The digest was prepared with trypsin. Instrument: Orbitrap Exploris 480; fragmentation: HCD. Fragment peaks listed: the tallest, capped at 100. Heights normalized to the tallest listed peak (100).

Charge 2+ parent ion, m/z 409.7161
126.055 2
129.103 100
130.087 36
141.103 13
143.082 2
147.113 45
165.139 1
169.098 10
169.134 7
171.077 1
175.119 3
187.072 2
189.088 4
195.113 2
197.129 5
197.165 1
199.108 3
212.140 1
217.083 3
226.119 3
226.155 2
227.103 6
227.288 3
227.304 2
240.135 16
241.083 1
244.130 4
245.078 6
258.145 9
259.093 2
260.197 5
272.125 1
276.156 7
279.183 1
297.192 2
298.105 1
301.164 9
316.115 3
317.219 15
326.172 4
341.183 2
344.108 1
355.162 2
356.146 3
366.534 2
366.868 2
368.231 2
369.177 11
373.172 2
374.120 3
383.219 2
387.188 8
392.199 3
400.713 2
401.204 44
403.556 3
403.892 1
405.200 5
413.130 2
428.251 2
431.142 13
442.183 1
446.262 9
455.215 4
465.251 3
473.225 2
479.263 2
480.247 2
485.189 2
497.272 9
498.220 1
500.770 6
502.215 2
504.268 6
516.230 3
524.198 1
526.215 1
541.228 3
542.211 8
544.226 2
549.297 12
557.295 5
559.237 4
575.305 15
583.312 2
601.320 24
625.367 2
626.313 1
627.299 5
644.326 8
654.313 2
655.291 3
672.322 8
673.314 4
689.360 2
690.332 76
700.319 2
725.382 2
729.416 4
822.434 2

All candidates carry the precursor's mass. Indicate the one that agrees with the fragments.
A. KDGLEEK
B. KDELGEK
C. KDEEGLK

KDEEGLK, option C. Matches among the b and y ions: 7 for A, 8 for B and 11 for C.

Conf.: secure, 99%
Assignments: 129.103 -> y1-H2O+; 690.332 -> y6+; 147.113 -> y1+; 401.204 -> p-NH3++; 130.087 -> y1-NH3+; 317.219 -> y3+; 575.305 -> y5+; 431.142 -> internal-DEEG; 446.262 -> y4+; 644.326 -> a6+; 672.322 -> b6+; 542.211 -> b5-NH3+; 245.078 -> internal-DE; 227.103 -> b2-NH3+; 557.295 -> y5-H2O+; 260.197 -> y2+; 244.130 -> b2+; 559.237 -> b5+; 226.119 -> b2-H2O+; 316.115 -> internal-EEG; 374.120 -> internal-DEE; 356.146 -> b3-NH3+; 217.083 -> internal-DE-CO; 655.291 -> b6-NH3+; 541.228 -> b5-H2O+; 428.251 -> y4-H2O+; 187.072 -> internal-EG; 654.313 -> b6-H2O+; 485.189 -> b4-NH3+; 373.172 -> b3+; 259.093 -> internal-EE; 502.215 -> b4+; 355.162 -> b3-H2O+; 400.713 -> p-H2O++; 241.083 -> internal-EE-H2O; 298.105 -> internal-EEG-H2O